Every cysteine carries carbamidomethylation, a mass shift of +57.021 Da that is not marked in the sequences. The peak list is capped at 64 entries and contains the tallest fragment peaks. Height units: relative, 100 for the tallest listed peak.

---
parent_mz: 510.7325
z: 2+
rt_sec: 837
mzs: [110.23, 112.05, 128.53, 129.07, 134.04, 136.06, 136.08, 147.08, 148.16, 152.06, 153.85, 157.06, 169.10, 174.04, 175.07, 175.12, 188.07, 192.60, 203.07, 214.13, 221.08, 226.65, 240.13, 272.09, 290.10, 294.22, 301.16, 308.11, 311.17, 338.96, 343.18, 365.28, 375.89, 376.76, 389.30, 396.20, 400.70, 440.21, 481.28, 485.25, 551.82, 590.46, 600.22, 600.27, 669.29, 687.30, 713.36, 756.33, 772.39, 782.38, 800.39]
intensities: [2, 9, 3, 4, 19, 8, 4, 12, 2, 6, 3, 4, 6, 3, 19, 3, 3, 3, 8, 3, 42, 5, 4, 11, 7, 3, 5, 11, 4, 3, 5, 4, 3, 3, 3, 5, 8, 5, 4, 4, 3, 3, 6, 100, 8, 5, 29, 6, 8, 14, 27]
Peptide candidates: {"GRSPSDISSD": 0.99}
Mods: none
Formula: C39H65N13O19
Theoretical neutral mass: 1019.4520 Da
Precursor error: -1.5 ppm
Share of listed intensity explained: 68%
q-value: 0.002
Measured neutral mass: 1019.450 Da
Identified fragments: 134.04 -> y1 | 147.08 -> int SS-CO | 157.06 -> int SS-H2O | 175.07 -> int SS | 203.07 -> y2-H2O | 214.13 -> b2 | 221.08 -> y2 | 290.10 -> y3-H2O | 301.16 -> b3 | 308.11 -> y3 | 400.70 -> b8++ | 485.25 -> b5 | 600.27 -> b6 | 713.36 -> b7 | 772.39 -> a8 | 782.38 -> b8-H2O | 800.39 -> b8

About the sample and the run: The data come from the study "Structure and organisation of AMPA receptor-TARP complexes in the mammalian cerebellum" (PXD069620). The sample is from Sus scrofa domesticus. The sample: material: cerebellar synaptosome AMPA receptor complexes; treatment: GluA4 nanobody (Nb74) pull-down. Proteolysis: trypsin. Recorded with HCD fragmentation (instrument: Q Exactive Plus).